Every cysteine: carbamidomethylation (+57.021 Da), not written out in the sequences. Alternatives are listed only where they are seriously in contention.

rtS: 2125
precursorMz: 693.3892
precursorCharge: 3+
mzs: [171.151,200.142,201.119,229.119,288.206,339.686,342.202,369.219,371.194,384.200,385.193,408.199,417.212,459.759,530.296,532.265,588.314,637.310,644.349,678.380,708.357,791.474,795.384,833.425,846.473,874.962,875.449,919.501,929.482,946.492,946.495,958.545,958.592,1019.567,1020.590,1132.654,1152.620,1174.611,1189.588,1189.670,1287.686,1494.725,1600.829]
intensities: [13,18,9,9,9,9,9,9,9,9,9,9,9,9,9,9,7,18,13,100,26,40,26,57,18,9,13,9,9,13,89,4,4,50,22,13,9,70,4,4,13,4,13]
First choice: IRPESSYLIDLLPSLAYK
Assignment confidence: 90%
Formula: C97H156N22O28
Calculated mass: 2077.1459 Da
Precursor mass error: -0.1 ppm
Order not fixed by the main ion series: I1-Y7, P13-K18
Fragment ions:
| m/z | ion |
|---|---|
| 678.380 | y(6) |
| 946.495 | b(8) |
| 1174.611 | b(10) |
| 833.425 | b(7) |
| 1019.567 | y(9) |
| 791.474 | y(7) |
| 644.349 | b(11)^2 |
| 1132.654 | y(10) |
| 1287.686 | b(11) |
| 229.119 | internal ID |
| 342.202 | internal LID |
| 408.199 | b(7)-18^2 |
| 417.212 | b(7)^2 |
| 530.296 | b(9)^2 |
| 929.482 | b(8)-17 |

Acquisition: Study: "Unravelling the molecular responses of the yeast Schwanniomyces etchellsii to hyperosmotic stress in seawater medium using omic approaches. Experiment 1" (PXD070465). Recorded for this sample: organism: Schwanniomyces etchellsii; strain: CECT 11406; material: yeast cells. Protease: trypsin. Mass spectrometer: TripleTOF 6600+.